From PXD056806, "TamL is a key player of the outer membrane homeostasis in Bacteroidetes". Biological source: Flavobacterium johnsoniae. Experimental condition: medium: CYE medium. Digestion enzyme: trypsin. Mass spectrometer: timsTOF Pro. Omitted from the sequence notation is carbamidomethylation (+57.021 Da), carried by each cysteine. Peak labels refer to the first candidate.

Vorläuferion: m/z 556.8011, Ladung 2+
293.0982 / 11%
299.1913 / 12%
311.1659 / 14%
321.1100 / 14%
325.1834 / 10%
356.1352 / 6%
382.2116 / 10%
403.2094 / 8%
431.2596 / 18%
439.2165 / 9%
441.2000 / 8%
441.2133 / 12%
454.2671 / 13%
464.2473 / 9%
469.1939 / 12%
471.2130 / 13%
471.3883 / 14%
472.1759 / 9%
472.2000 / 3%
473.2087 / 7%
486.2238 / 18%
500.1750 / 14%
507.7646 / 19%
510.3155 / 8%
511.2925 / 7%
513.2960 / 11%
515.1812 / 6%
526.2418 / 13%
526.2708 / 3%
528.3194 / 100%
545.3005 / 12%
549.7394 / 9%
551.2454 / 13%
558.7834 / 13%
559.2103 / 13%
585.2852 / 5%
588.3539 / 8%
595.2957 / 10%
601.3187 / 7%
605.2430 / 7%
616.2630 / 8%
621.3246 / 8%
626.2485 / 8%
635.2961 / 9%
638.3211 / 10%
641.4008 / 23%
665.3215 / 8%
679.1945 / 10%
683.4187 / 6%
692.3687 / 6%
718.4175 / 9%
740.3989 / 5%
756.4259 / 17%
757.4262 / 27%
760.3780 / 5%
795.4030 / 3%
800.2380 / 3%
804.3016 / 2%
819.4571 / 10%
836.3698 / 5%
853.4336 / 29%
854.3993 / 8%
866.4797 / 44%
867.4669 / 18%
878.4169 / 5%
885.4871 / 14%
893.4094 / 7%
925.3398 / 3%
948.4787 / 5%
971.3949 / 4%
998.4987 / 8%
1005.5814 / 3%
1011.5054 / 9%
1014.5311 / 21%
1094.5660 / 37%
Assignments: y4 (431.2596); y5 (528.3194); y6 (641.4008); y7 (756.4259); b4 (472.2000); b5 (585.2852); y5-NH3 (511.2925); y8-H2O (866.4797); y8-NH3 (867.4669); b6-NH3 (665.3215); b9-H2O (948.4787)
Call: VEQDIPNIGK
How sure: 90%
Modifications: none; Chemical formula: C48H81N13O17; Monoisotopic mass: 1111.5873 Da; Intensity explained: 27%; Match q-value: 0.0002; Protein: Outer membrane protein-like protein (Fjoh_3070, A5FFD1); Position in protein: 94-103